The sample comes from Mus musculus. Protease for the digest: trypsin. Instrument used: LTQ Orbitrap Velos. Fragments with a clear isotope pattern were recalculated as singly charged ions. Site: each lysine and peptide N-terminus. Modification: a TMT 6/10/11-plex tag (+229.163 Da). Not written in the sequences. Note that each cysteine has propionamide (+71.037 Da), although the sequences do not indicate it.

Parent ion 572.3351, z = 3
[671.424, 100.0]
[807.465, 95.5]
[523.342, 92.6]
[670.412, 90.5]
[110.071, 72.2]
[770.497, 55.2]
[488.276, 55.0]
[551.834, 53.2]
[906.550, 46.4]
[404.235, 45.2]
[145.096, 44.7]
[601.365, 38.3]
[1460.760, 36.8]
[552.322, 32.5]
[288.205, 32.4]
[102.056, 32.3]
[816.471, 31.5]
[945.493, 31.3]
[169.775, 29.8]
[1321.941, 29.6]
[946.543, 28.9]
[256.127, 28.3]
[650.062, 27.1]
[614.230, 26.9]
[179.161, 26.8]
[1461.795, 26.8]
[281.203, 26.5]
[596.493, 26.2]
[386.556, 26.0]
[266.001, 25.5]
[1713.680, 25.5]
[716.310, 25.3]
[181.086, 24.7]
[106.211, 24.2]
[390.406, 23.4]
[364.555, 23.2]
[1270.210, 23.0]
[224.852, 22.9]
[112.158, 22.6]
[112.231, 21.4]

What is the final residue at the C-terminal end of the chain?
Arginine, i.e. R.

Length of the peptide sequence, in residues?
Number of residues: 13.

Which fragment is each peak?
[(288.205, "y2"), (488.276, "y4"), (601.365, "y5"), (816.471, "y7"), (945.493, "y8"), (671.424, "b4"), (770.497, "b5"), (102.056, "imm. E")]

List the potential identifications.
LITNVESQLAEIR
Est. probability: 0.99

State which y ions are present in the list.
y2, y4, y5, y7 and y8.

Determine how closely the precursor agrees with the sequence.
Calc. m/z 572.3349, error +0.4 ppm.